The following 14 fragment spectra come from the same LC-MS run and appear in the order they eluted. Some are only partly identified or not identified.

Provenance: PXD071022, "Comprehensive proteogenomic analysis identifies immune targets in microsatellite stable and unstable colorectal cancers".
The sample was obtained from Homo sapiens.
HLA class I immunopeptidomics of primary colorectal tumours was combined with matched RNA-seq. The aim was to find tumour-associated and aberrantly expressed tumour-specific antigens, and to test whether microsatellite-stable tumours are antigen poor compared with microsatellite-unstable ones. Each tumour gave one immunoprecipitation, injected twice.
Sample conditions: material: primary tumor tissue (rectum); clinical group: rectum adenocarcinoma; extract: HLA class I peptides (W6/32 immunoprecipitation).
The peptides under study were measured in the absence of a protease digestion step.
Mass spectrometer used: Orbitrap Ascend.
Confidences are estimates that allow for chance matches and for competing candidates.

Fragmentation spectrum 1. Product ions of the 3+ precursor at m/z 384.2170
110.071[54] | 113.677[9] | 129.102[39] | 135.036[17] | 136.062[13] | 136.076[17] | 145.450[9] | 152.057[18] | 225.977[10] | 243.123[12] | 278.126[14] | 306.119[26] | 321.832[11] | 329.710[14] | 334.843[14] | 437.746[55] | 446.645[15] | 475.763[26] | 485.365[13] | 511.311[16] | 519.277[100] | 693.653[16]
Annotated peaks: no assignments
ID: no reliable match

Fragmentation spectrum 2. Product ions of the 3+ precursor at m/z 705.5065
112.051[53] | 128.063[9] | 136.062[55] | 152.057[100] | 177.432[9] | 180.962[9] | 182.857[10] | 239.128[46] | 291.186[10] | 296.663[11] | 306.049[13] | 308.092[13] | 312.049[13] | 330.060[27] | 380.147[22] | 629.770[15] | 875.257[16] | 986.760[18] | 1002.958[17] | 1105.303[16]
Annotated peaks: no assignments
ID: no reliable match

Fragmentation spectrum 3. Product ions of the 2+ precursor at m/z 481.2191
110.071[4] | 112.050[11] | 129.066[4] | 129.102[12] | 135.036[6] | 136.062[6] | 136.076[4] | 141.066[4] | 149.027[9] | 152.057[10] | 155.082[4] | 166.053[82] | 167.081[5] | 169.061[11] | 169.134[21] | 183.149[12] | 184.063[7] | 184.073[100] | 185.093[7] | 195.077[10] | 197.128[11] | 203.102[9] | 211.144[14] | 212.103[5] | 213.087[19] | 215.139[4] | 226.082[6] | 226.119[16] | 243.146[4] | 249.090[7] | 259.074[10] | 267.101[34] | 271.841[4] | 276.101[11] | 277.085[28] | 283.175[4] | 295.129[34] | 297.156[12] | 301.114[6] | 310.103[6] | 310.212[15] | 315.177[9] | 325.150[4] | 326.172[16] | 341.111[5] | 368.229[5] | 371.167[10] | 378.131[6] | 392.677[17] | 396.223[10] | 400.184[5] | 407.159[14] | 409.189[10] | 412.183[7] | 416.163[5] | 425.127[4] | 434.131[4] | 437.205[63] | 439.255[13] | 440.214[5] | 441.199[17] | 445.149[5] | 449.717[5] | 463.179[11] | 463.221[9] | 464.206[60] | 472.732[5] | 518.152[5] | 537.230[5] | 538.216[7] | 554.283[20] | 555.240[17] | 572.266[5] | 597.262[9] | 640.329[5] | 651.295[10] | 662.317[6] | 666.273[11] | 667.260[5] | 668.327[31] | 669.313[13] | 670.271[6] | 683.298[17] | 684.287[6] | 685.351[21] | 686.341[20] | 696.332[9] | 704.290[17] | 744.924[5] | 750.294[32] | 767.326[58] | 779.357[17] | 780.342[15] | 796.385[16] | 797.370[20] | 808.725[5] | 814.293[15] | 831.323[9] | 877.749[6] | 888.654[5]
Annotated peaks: y1 (166.053), a2 (183.149), b2 (211.144), y2-H2O (276.101), y2-NH3 (277.085), b3 (310.212), b4 (439.255), b5 (554.283), a6 (640.329), b6-NH3 (651.295), b6 (668.327), b7-NH3 (779.357), b7 (796.385), y7-NH3 (831.323)
ID: IPVEDNQM[+15.9949]
Confidence in the match: 95%
Could also be: none
Intensity explained: 21%
Bonds covered: 6 of 7
Stretches of unproven order: I1-P2

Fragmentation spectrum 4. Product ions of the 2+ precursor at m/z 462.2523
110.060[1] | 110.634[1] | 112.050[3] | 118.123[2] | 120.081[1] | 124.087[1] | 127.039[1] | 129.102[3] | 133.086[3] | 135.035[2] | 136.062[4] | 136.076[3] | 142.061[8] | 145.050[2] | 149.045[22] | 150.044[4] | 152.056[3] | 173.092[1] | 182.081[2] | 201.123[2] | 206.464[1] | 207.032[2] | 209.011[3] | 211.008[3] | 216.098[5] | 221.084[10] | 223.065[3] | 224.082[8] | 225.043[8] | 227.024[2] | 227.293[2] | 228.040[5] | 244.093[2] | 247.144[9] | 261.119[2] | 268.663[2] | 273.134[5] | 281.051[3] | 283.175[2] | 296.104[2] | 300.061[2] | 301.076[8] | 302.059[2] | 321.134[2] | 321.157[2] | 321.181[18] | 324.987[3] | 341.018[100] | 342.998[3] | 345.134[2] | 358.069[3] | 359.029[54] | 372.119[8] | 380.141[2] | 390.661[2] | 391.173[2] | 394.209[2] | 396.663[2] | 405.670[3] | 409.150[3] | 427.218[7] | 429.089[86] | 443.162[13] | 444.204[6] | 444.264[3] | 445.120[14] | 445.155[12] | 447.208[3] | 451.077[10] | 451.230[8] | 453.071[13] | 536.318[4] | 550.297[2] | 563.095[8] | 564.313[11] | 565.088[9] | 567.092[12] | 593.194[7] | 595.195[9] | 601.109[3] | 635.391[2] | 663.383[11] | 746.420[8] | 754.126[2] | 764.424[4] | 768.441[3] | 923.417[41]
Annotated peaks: no assignments
ID: unassigned

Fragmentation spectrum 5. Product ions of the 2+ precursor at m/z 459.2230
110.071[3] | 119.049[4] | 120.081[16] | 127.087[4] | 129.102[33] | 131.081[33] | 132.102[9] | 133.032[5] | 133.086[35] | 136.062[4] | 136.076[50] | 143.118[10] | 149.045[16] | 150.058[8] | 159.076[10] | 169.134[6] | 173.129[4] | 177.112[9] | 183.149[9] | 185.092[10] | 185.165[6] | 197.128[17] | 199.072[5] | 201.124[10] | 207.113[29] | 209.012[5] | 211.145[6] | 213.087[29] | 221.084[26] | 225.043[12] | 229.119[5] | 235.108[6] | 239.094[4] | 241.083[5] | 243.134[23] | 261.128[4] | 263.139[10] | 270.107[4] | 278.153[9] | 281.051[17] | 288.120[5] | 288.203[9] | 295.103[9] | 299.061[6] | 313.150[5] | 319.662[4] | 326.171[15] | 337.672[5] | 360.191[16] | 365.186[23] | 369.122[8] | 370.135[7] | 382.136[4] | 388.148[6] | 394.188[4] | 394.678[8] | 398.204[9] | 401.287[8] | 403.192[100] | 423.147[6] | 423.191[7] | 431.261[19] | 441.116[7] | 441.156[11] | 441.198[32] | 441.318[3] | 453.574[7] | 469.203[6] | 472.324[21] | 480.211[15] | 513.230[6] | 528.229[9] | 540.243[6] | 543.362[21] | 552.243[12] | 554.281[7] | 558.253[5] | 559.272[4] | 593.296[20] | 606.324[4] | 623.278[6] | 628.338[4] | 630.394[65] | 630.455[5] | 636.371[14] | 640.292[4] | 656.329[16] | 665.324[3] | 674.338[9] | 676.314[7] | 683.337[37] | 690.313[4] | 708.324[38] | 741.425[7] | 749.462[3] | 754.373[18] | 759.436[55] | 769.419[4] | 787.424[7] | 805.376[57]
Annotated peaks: imm. H (110.071), y1 (132.102), imm. Y (136.076), a2 (207.113), b2 (235.108), y2-H2O (243.134), y3 (398.204), y4 (513.230), y6-H2O (665.324), y6 (683.337), y7 (754.373)
ID: YAGLDHEL
Confidence in the match: 85%
Could also be: none
Intensity explained: 14%
Bonds covered: 5 of 7
Stretches of unproven order: G3-L4, H6-E7
Likely interfering peptide: LPDIDSKM/2 at m/z 459.73, with y1 (150.058), b2 (211.145), y2 (278.153), b3 (326.171), y3 (365.186), y4 (480.211), b5 (554.281), y5 (593.296), y6 (708.324), y7 (805.376)

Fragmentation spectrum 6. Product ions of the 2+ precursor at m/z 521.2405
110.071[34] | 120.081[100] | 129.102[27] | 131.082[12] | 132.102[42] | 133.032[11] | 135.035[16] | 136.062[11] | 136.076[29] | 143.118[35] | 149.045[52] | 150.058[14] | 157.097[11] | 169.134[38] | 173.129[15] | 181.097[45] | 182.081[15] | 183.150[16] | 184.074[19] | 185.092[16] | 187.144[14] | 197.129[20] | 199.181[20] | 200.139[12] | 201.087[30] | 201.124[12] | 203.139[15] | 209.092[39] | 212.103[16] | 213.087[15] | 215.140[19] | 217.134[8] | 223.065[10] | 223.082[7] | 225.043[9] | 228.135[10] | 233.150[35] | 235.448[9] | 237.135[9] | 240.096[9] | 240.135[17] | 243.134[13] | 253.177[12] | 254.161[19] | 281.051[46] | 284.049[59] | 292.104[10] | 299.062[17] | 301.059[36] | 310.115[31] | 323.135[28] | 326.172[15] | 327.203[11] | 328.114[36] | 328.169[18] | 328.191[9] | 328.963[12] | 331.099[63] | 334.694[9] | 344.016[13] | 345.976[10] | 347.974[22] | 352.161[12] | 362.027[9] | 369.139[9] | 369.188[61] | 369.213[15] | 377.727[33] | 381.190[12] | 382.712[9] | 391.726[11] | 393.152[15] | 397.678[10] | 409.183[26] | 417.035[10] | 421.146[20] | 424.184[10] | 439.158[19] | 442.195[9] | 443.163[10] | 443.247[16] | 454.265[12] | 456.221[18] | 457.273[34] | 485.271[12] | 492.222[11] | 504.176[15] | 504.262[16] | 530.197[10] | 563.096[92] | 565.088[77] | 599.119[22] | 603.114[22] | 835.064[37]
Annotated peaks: no assignments
ID: no peptide assigned

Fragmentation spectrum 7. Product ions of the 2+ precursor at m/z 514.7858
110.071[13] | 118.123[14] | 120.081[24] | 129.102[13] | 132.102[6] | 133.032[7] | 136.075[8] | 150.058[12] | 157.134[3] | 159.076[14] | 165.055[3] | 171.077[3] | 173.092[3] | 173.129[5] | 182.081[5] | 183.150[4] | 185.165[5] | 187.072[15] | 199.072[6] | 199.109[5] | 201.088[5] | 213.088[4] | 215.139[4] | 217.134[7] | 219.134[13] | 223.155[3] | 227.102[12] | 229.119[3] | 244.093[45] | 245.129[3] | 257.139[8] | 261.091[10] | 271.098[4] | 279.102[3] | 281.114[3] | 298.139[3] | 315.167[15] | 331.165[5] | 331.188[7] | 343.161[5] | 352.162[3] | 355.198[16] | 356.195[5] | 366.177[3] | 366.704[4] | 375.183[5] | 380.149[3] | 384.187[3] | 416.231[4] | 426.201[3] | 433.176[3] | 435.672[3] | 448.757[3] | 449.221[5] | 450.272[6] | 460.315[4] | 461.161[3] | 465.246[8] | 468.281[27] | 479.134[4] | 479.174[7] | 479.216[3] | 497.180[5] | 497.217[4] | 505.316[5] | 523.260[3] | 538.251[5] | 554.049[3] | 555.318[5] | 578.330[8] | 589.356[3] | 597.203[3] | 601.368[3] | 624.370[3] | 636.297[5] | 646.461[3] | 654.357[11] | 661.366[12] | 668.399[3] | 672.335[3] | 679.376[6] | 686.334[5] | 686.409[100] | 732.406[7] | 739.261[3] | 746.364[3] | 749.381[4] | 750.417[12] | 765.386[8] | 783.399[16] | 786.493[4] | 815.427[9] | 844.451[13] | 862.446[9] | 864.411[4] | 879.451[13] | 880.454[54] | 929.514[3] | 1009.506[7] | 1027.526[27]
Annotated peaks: y1 (132.102), a2 (159.076), b2 (187.072), y2 (219.134), b3 (244.093), a4 (315.167), b4 (343.161), int. PEK (355.198), y9-NH3²⁺ (448.757), y4 (460.315), int. PEKI (468.281), y5 (589.356), y6-H2O (668.399), y6 (686.409), b9-H2O (879.451)
ID: DAGVPEKISL
Confidence in the match: 98%
Could also be: none
Intensity explained: 33%
Bonds covered: 7 of 9
Stretches of unproven order: D1-A2, K7-I8

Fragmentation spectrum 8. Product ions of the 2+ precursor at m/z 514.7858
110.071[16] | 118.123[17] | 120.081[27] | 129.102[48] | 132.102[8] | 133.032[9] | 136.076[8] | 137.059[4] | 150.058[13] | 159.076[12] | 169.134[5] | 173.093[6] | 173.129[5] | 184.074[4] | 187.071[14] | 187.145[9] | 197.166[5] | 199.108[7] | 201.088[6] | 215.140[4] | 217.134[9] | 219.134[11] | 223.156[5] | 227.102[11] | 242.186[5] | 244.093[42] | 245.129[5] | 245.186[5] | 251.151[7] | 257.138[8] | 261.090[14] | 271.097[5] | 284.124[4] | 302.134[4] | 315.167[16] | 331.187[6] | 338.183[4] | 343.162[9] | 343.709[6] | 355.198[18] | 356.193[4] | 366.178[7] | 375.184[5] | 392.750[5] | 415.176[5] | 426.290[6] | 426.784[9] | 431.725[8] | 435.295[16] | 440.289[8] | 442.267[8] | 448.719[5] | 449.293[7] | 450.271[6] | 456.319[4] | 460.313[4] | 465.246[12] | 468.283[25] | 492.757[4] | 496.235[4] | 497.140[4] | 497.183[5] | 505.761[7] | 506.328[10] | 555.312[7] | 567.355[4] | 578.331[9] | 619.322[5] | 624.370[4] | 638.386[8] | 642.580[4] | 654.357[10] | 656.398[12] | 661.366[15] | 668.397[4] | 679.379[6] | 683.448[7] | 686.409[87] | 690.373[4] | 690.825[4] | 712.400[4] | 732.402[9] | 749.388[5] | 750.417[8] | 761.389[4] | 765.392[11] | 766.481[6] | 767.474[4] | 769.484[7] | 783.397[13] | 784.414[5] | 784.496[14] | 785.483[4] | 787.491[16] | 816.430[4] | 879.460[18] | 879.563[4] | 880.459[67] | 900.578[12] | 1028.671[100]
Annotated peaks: y1 (132.102), a2 (159.076), b2 (187.071), y2 (219.134), b3 (244.093), a4 (315.167), b4 (343.162), y6²⁺ (343.709), int. PEK (355.198), y4 (460.313), int. PEKI (468.283), int. PEKIS (555.312), y6-H2O (668.397), y6 (686.409), y7-H2O (767.474), y7 (785.483), b9-H2O (879.460)
ID: DAGVPEKISL
Confidence in the match: 90%
Could also be: none
Intensity explained: 26%
Bonds covered: 6 of 9
Stretches of unproven order: D1-A2, P5-E6, K7-I8

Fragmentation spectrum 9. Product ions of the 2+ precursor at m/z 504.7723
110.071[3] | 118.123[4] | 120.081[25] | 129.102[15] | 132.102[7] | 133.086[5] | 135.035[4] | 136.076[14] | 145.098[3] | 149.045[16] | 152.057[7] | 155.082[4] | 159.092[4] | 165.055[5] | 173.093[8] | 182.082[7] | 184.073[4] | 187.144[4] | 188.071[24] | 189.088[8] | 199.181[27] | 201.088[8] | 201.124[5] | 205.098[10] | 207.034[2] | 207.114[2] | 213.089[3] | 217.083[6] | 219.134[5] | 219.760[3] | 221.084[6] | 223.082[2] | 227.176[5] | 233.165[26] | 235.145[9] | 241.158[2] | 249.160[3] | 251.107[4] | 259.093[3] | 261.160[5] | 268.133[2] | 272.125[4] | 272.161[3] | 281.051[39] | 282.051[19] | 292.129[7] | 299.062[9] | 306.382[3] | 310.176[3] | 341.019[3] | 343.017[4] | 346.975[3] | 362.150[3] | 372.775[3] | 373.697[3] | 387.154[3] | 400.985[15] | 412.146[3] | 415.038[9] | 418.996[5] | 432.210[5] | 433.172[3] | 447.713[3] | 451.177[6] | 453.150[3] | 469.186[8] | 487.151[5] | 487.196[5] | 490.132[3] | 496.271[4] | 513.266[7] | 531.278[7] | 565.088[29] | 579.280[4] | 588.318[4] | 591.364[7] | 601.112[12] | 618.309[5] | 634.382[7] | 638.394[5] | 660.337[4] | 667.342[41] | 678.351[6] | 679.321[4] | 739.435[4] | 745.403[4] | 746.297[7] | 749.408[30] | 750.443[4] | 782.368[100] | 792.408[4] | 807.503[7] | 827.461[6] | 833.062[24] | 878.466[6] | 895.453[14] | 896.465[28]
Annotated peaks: no assignments
ID: unknown

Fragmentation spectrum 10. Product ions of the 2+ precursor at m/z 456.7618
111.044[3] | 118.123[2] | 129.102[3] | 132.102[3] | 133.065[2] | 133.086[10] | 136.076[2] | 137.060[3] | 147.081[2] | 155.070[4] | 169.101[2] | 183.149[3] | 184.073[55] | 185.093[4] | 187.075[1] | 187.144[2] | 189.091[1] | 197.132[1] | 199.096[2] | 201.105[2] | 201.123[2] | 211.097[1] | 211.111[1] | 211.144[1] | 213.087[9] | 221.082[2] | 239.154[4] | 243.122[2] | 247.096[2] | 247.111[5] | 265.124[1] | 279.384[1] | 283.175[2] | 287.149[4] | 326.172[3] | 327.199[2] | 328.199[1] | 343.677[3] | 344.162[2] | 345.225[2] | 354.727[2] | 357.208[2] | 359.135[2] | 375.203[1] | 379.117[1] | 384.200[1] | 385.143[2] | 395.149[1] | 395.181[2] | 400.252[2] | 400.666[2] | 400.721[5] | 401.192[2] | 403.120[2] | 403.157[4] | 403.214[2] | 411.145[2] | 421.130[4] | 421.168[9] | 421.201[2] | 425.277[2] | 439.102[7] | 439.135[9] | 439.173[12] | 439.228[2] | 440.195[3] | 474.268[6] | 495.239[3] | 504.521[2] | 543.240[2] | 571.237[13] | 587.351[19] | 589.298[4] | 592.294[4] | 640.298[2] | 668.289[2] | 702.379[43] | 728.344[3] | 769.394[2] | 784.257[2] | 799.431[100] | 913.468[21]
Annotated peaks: y1 (132.102), a2 (183.149), b2 (211.144), b3 (326.172), y3-NH3 (328.199), y3 (345.225), y4 (474.268), y5 (587.351), y6 (702.379), y7 (799.431)
ID: LPDIERGL
Confidence in the match: 90%
Could also be: none
Intensity explained: 38%
Bonds covered: 6 of 7
Stretches of unproven order: R6-G7

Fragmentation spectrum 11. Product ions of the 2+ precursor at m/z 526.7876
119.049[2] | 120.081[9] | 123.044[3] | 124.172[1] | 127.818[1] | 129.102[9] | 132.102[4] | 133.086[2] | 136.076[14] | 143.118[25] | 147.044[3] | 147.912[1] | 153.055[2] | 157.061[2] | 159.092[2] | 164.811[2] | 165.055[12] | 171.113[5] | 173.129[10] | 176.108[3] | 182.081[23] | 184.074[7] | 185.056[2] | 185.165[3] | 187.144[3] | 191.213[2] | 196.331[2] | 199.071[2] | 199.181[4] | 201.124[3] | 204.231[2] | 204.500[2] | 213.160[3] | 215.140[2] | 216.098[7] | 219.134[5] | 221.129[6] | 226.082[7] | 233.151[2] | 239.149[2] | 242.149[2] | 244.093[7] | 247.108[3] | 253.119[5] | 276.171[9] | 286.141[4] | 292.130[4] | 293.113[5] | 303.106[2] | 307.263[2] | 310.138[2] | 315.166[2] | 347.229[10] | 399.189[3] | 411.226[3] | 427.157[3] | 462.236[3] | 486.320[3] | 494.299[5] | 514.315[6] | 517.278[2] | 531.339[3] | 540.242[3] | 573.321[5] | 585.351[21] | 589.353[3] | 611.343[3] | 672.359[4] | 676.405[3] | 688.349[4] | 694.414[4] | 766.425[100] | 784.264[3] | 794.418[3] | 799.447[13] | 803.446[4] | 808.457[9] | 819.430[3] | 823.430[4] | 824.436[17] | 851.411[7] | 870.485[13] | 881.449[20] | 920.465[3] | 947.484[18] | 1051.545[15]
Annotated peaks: no assignments
ID: unassigned

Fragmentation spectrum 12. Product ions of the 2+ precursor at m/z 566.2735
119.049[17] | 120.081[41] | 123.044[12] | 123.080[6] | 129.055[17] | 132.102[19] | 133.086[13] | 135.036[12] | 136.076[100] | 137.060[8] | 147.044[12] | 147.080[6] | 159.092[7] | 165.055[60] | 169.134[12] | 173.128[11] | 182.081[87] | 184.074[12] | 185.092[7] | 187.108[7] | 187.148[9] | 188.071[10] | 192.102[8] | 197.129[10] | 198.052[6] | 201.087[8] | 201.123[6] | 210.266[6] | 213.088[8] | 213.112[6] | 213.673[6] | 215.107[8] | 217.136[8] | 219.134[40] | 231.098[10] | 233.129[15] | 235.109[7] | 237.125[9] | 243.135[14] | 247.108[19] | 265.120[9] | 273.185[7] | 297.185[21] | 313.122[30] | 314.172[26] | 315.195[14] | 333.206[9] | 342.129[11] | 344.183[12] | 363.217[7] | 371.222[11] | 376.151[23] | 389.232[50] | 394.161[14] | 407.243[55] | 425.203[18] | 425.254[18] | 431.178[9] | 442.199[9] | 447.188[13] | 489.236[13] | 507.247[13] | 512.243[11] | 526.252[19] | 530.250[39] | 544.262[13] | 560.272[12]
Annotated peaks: no assignments
ID: unknown

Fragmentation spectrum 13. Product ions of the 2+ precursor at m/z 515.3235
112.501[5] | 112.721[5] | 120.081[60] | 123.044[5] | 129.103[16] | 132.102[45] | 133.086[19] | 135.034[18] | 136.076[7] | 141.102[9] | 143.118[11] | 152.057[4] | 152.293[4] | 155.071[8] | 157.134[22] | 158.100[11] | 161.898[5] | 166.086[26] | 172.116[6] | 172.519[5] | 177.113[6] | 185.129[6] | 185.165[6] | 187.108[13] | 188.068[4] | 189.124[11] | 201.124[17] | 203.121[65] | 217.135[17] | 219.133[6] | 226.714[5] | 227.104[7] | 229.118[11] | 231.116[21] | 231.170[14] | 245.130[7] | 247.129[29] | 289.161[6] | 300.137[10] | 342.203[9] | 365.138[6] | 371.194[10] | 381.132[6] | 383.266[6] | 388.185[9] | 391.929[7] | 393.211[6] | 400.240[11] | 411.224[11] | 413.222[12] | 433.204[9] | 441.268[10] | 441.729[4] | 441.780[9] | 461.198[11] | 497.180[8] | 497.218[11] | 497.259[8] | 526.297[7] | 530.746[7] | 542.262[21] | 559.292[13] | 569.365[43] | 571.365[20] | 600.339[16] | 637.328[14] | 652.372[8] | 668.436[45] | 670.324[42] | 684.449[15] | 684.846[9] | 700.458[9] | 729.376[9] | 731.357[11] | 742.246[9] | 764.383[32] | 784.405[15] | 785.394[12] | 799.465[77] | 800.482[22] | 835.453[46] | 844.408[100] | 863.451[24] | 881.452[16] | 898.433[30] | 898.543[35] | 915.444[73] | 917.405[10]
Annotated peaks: y1 (132.102), a2 (203.121), b2 (231.116), y2 (231.170), int. IID (342.203), b7²⁺ (400.240), y4-H2O (441.268), b5 (571.365), b6 (684.449), y6 (700.458), b8 (898.543)
ID: MVVKIIDVL
Confidence in the match: 95%
Could also be: none
Intensity explained: 17%
Bonds covered: 6 of 8
Stretches of unproven order: M1-V2, K4-I5

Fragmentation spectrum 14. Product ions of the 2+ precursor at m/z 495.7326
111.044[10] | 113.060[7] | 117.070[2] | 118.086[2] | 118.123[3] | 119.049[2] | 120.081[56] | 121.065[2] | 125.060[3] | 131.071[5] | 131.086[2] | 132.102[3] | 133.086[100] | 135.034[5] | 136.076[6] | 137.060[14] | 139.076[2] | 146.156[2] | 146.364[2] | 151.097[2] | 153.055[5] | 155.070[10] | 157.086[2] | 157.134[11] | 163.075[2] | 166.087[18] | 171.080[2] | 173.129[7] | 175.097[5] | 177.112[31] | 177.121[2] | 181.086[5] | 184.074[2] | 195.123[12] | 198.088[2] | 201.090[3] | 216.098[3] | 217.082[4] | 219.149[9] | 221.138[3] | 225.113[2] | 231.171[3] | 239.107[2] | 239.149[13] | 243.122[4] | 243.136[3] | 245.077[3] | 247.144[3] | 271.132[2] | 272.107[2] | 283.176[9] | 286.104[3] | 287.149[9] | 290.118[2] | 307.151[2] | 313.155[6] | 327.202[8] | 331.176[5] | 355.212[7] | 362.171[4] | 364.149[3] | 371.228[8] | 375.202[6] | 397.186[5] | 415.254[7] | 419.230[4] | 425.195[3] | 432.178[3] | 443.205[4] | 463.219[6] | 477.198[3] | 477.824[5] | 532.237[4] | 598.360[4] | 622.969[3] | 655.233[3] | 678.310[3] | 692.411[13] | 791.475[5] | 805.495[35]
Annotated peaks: imm. F (120.081), y1 (166.087), a2 (219.149), b2 (247.144), y2 (313.155), b3 (362.171), b4 (463.219), b5-H2O (532.237), b6 (678.310)
ID: VFDTSQFF
Confidence in the match: 70%
Could also be: none